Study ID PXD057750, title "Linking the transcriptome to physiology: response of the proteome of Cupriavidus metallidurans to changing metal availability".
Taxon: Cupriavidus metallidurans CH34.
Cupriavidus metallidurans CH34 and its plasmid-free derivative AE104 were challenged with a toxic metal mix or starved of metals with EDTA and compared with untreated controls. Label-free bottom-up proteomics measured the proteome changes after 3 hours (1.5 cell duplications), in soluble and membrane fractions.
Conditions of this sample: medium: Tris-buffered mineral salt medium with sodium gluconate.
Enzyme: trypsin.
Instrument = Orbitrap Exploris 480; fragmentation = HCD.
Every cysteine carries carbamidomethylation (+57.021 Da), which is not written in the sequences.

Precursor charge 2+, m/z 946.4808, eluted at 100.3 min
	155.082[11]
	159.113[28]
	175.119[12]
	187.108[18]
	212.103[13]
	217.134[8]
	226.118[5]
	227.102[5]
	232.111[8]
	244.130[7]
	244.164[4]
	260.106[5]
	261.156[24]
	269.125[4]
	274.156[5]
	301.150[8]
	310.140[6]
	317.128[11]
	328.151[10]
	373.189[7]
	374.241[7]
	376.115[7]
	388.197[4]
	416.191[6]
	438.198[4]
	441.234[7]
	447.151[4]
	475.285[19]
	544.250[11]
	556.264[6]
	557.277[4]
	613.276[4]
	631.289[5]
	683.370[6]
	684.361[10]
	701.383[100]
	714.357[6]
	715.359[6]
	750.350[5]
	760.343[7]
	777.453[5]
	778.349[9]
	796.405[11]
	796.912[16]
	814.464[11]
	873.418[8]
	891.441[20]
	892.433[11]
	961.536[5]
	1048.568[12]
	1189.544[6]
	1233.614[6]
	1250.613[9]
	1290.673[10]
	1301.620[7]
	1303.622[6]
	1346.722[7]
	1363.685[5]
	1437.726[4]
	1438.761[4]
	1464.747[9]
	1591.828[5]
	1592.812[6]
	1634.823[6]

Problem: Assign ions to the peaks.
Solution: 261.156 (y2) | 374.241 (y3) | 475.285 (y4) | 701.383 (y6) | 814.464 (y7) | 961.536 (y8) | 1048.568 (y9) | 1290.673 (y12) | 1437.726 (y13) | 1591.828 (y15) | 796.405 (y15 2+) | 187.108 (b2) | 301.150 (b3) | 244.130 (y2-NH3) | 683.370 (y6-H2O) | 684.361 (y6-NH3) | 438.198 (b5-NH3) | 159.113 (a2) | 155.082 (internal PG) | 212.103 (internal NP) | 227.102 (internal PE) | 269.125 (internal NPG) | 310.140 (internal PET-H2O) | 328.151 (internal PET) | 416.191 (internal NPGF) | 441.234 (internal IPET) | 544.250 (internal PGFGGQ) | 796.912 (y15 2+ M+1)

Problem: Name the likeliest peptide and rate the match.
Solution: SVNPGFGGQSFIPETLNK - 99%

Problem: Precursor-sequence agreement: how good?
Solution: The error is -0.3 ppm relative to the theoretical m/z of 946.4811.